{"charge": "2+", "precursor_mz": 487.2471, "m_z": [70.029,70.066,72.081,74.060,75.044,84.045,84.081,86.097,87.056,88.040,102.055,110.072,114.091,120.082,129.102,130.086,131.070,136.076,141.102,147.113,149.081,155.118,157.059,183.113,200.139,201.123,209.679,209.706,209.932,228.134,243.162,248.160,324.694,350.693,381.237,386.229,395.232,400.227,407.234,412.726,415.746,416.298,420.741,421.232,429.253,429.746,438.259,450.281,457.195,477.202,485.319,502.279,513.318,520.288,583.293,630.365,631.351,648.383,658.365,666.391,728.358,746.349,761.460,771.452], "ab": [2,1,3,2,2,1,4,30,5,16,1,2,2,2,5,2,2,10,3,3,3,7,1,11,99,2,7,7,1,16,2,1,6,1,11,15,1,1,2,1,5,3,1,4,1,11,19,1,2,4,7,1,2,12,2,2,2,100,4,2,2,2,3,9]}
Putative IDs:
  NIKLS(+79.97)YR, secure, 99%
Error: +0.3 ppm
Observed mass: 972.480 Da
Peak labels: Imm-K-NH3 (84.081), Imm-L/I (86.097), a1 (87.056), Imm-Y (136.076), a2 (200.139), b2 (228.134), y5-H3PO4²⁺ (324.694), y6-H3PO4²⁺ (381.237), y6-H2O²⁺ (421.232), precursor-H3PO4²⁺ (438.259), y4-H3PO4 (520.288), y5-H3PO4 (648.383), y5-H2O (728.358), y5 (746.349), y6-H3PO4 (761.460)

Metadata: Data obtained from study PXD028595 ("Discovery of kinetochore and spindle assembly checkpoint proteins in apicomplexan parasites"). The material is from Plasmodium berghei anka. On-bead reduction (DTE), alkylation (iodoacetamide) and overnight trypsin digestion in urea/ammonium bicarbonate, C18 desalting; nanoLC (Easy nLC 1000, 25 cm C18, 90 min) on Q Exactive HF, data-dependent HCD top 20. Sample details: strain: ANKA; extract: immunoprecipitation (on-bead digest). For these measurements the instrument was Q Exactive HF.